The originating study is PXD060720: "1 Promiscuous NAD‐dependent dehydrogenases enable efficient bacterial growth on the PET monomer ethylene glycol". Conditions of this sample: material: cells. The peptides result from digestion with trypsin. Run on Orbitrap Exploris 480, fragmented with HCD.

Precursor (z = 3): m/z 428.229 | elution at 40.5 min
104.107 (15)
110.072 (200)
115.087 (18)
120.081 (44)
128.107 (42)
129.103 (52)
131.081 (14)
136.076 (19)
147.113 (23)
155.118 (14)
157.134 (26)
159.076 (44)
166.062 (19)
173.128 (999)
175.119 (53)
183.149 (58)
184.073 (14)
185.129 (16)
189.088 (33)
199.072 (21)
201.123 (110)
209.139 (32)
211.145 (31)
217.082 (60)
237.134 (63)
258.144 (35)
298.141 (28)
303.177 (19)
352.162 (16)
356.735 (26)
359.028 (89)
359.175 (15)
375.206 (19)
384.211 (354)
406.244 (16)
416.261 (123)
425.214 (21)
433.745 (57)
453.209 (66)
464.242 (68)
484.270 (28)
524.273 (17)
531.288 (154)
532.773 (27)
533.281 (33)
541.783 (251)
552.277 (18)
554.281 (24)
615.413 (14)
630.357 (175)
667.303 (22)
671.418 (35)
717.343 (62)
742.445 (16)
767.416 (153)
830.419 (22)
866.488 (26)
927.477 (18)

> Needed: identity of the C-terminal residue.
R = arginine.

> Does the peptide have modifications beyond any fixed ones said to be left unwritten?
No modification to report.

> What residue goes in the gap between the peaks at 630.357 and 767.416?
For a gap of 137.059, the match is histidine (H), with residue mass 137.059.

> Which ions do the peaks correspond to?
173.13 a2, 384.21 y7++, 541.78 y10++, 110.07 immonium H, 630.36 y6, 531.29 y5, 767.42 y7, 416.26 y4, 201.12 b2, 453.21 DTVH internal, 237.13 VH internal, 217.08 DT internal, 433.75 y8++, 175.12 y1, 189.09 DT-CO internal, 209.14 VH-CO internal, 298.14 b3-H2O, 484.27 y9++, 532.77 y10-H2O++, 866.49 y8, 199.07 DT-H2O internal, 375.21 y7-H2O++, 303.18 y3, 352.16 HVD internal

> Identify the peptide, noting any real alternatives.
SIDTVHVDLGAR, probability 99%

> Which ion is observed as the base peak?
The ion a2 gives the peak at m/z 173.128; it corresponds to the first 2 residues (SI), charge 1+, minus CO.

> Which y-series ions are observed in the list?
y1, y3, y4, y5, y6, y7, y8, y9 and y10.

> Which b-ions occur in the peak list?
b2.

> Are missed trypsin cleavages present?
No missed sites.